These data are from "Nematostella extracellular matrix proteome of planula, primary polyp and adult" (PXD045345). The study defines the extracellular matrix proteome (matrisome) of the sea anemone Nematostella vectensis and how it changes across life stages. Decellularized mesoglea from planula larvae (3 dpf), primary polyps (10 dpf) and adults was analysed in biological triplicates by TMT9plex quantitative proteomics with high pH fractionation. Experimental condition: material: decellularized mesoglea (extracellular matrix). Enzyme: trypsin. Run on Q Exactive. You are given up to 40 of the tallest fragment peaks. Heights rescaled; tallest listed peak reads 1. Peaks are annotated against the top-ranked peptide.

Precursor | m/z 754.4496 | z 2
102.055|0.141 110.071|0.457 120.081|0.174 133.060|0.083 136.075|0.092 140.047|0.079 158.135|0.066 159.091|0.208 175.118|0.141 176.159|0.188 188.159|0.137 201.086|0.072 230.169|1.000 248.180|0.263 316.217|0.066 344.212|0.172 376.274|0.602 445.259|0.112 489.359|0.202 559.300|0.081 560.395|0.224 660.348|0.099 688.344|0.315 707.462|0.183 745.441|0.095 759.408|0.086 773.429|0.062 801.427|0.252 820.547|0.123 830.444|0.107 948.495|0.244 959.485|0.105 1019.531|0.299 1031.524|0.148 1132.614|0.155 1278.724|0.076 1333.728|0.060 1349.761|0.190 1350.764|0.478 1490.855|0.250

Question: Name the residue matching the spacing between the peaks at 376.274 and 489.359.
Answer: They sit 113.085 apart, and that matches leucine or isoleucine (L/I) (residue mass 113.084).

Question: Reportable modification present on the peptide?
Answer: Yes. To be listed: a TMT 6/10/11-plex tag on the N-terminus and a TMT 6/10/11-plex tag on K9.

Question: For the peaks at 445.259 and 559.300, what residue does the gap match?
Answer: The peaks are 114.041 apart, matching asparagine (N) with residue mass 114.043.

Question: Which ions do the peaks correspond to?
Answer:
| m/z | ion |
|---|---|
| 376.27 | y1 |
| 489.36 | y2 |
| 560.40 | y3 |
| 707.46 | y4 |
| 820.55 | y5 |
| 344.21 | b1 |
| 445.26 | b2 |
| 559.30 | b3 |
| 688.34 | b4 |
| 801.43 | b5 |
| 948.50 | b6 |
| 1019.53 | b7 |
| 1132.61 | b8 |
| 316.22 | a1 |
| 660.35 | a4 |
| 773.43 | a5 |
| 745.44 | precursor-H2O++ |
| 102.06 | imm. E |
| 120.08 | imm. F |
| 230.17 | intact tag |

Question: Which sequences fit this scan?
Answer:
  (+229.16)-NTNELFAIK(+229.16) | 99%

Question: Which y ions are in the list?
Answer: y1, y2, y3, y4 and y5.

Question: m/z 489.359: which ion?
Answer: m/z 489.359 represents y2, namely the last 2 residues (IK), charge 1+.